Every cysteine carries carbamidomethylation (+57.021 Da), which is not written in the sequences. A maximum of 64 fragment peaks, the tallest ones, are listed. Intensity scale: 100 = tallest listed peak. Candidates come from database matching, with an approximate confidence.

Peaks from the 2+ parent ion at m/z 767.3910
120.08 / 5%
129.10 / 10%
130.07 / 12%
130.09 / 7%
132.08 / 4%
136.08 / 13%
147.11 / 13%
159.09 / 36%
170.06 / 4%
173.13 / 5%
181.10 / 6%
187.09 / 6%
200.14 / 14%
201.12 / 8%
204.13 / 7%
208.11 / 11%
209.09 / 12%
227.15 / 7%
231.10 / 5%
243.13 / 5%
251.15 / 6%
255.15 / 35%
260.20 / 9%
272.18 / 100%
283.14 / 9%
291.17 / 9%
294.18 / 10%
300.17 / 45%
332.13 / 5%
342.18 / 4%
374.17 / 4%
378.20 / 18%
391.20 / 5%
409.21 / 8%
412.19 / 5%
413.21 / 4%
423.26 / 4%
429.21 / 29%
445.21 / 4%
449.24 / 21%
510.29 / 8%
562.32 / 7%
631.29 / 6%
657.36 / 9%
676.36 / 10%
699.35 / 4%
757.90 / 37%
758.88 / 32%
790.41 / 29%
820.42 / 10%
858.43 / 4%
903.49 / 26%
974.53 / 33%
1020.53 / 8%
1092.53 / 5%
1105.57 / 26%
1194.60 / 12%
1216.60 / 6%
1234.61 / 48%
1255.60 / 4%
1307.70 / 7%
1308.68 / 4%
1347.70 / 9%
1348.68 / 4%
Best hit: WLEMAINNIASSGK (99%)
Modifications: none; Precursor error: +1.1 ppm; Share of listed intensity explained: 60%; Bonds covered: 13 of 13; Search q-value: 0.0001; From protein: Alpha-1,4 glucan phosphorylase (PSYICH_LOCUS817, A0A9P0CIF6); Position in protein: 798-811; Measured neutral mass: 1532.767 Da; Order taken from the database: none
Fragment annotation: y1 (147.11), y2 (204.13), y3 (291.17), y4 (378.20), y5 (449.24), y6 (562.32), y7 (676.36), y8 (790.41), y9 (903.49), y10 (974.53), y11 (1105.57), y12 (1234.61), y13 (1347.70), b2 (300.17), b3 (429.21), b5 (631.29), y1-H2O (129.10), y1-NH3 (130.09), y12-H2O (1216.60), a2 (272.18), int. LE (243.13), int. EMA (332.13), int. INN (342.18), int. LEM (374.17), int. AINN (413.21), int. LEMA (445.21), imm(W) (159.09)
Probable second peptide in the scan: QPISSSLYFSYLK/2 at m/z 766.90, with y2 (260.20), y3 (423.26), y4 (510.29), y5 (657.36), y6 (820.42), y8 (1020.53), y10 (1194.60)

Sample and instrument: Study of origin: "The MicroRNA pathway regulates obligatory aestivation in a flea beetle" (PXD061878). The origin of the sample is Psylliodes chrysocephalus. Experimental condition: material: whole body, adult females (pool of 4). Cleaved with trypsin. Fragmentation: HCD; instrument: Q Exactive.